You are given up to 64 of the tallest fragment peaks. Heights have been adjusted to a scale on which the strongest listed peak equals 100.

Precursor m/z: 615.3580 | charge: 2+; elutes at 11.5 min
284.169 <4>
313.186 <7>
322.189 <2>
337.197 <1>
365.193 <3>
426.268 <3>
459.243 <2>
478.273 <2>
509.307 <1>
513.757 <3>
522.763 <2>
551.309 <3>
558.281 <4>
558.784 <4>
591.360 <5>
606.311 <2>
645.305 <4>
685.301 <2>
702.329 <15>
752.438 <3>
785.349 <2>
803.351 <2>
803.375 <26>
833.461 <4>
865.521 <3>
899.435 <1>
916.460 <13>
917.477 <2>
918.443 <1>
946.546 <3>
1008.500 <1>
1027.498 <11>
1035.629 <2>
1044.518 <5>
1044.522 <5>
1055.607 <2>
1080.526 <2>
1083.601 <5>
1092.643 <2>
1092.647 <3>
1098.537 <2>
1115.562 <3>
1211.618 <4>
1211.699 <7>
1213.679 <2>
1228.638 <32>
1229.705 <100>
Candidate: HGGIIINQLHK
Confidence: probable
Not ruled out: nothing close
Modified residues: none
Precursor error: -2.1 ppm
Source protein: Valine--tRNA ligase (valS, B2UMS7)
Location: 124-134
Taxon: Akkermansia muciniphila
Fragment ions: 284.17 = y(2); 337.20 = a(4); 365.19 = b(4); 478.27 = b(5); 591.36 = b(6); 752.44 = y(6); 833.46 = b(8); 865.52 = y(7); 946.55 = b(9); 1035.63 = y(9); 1055.61 = a(10); 1083.60 = b(10); 1092.65 = y(10); 1229.71 = parent
Probable second peptide in the scan: IAQLTGGEHFR (2+), giving 313.19 = b(3); 322.19 = y(2); 426.27 = b(4); 459.24 = y(3); 645.31 = y(5); 702.33 = y(6); 803.38 = y(7); 916.46 = y(8); 1044.52 = y(9)

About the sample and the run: Sampled organism(s): Akkermansia muciniphila ATCC BAA-835. The sample: strain: ATCC BAA-835; treatment: monoculture; medium: BHI base medium; material: cell pellet; time: 24 h. Protein cleavage by trypsin. The peptides were measured on timsTOF Pro.